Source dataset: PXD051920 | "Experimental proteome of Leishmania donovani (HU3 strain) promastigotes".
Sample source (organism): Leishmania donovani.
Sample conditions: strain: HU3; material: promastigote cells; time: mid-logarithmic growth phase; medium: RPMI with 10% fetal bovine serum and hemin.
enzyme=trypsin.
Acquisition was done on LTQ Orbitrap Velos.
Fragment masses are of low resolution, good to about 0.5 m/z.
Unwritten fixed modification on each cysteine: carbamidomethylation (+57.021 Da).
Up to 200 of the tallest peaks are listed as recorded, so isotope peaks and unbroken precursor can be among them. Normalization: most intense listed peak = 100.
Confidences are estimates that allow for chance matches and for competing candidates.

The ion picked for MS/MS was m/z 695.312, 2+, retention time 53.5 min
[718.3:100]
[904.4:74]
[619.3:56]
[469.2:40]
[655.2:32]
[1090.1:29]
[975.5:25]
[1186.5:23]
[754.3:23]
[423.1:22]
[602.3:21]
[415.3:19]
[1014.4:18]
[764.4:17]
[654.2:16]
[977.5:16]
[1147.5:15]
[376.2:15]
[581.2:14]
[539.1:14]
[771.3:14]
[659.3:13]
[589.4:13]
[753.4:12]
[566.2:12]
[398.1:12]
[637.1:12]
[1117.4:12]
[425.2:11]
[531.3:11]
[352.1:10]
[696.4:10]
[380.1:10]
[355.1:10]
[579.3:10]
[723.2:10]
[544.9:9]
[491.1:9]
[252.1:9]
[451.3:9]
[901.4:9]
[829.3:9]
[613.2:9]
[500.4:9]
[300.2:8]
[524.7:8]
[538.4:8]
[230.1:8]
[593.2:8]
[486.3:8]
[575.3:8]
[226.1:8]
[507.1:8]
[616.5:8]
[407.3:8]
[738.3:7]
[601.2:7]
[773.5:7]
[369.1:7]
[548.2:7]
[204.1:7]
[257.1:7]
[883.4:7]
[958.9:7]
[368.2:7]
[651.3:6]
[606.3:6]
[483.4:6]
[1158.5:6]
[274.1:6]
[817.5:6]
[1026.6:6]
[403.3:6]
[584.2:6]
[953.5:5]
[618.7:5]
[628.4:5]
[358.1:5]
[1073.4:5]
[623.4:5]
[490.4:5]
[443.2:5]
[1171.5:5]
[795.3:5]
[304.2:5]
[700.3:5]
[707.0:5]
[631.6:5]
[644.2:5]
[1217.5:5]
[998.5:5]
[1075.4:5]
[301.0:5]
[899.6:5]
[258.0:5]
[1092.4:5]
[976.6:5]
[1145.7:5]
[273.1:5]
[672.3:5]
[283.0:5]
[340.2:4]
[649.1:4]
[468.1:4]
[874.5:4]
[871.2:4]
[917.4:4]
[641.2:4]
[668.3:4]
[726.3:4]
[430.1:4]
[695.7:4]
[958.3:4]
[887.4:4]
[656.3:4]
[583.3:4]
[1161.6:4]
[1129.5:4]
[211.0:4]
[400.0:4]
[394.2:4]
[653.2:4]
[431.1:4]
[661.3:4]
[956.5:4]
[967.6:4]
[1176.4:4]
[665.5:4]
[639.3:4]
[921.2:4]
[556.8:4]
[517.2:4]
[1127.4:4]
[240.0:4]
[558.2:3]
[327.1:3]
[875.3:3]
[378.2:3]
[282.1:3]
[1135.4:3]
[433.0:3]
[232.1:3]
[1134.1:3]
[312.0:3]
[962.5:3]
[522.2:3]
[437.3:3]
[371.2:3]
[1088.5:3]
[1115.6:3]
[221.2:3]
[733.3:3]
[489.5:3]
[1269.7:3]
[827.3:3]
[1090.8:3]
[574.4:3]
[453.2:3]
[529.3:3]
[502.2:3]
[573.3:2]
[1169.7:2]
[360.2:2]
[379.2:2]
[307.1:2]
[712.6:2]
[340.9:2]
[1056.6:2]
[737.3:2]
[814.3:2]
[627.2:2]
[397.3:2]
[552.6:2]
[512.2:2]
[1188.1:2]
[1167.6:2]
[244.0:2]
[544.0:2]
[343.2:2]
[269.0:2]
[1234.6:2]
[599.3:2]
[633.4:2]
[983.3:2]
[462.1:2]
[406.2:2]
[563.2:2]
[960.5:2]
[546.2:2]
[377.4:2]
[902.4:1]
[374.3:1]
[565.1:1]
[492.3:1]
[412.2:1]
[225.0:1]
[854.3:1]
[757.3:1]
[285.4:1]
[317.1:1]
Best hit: AGNGDAWVQDGN[Deamidated]GK (0.98)
Elemental formula: C57H84N18O23
Theoretical neutral mass: 1388.5957 Da
Share of listed intensity explained: 41%
Bonds covered: 9 of 13
Order not shown by the fragments: A1-N3, G11-N12, G13-K14
Fragment matches: [(718.3, "y7"), (904.4, "y8"), (619.3, "y6"), (469.2, "b6-NH3"), (655.2, "b7-NH3"), (975.5, "y9"), (1186.5, "b12"), (754.3, "b8-NH3"), (602.3, "y6-NH3"), (415.3, "b5"), (1014.4, "b10"), (654.2, "b7-H2O"), (1147.5, "y11"), (376.2, "y4"), (771.3, "b8"), (753.4, "b8-H2O"), (398.1, "b5-NH3"), (491.1, "y5"), (300.2, "b4"), (486.3, "b6"), (226.1, "b3-NH3"), (204.1, "y2"), (358.1, "y4-H2O"), (1073.4, "y10-NH3"), (700.3, "y7-H2O"), (976.6, "y9 M+1"), (672.3, "b7"), (468.1, "b6-H2O"), (887.4, "y8-NH3"), (656.3, "b7-NH3 M+1"), (282.1, "b4-H2O"), (492.3, "y5 M+1")]